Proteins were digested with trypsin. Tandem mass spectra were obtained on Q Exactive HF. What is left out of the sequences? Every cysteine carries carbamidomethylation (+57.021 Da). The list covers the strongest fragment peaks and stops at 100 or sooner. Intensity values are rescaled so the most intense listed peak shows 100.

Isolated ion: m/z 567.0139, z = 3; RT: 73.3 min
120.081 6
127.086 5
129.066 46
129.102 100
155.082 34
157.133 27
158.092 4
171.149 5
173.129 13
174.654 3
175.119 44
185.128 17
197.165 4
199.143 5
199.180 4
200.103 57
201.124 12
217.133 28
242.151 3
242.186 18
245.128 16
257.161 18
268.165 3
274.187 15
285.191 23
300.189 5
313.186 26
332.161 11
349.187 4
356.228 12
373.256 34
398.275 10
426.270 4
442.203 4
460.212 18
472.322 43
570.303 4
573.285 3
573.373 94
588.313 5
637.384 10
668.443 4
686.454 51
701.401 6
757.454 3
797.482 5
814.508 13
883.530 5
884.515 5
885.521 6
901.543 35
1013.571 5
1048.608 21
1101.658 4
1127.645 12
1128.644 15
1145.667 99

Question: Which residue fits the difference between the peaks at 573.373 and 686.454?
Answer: The separation is 113.081, consistent with leucine or isoleucine (L/I) at residue mass 113.084.

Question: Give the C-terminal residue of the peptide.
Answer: Arginine, R.

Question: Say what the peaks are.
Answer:
175.12 y1
274.19 y2
373.26 y3
472.32 y4
573.37 y5
686.45 y6
814.51 y7
901.54 y8
1048.61 y9
1145.67 y10
637.38 y11^2
129.07 b2
200.10 b3
313.19 b4
426.27 b5
885.52 b9
1013.57 b10
158.09 y1-NH3
257.16 y2-NH3
356.23 y3-NH3
668.44 y6-H2O
797.48 y7-NH3
883.53 y8-H2O
884.52 y8-NH3
1127.65 y10-H2O
1128.64 y10-NH3
285.19 a4
398.28 a5
157.13 int AI-CO
171.15 int VV-CO
173.13 int TV-CO
185.13 int AI
199.14 int VV
201.12 int TV
217.13 int PF-CO
242.15 int QL
242.19 int LK
245.13 int PF
300.19 int TVV
332.16 int PFS
120.08 immonium F

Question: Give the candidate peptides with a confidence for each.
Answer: GAAILKPFSQLTVVVR
Estimated confidence: 0.99
Competing matches: none

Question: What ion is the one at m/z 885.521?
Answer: Peak m/z 885.521 -> b9: the first 9 residues (GAAILKPFS), charge 1+.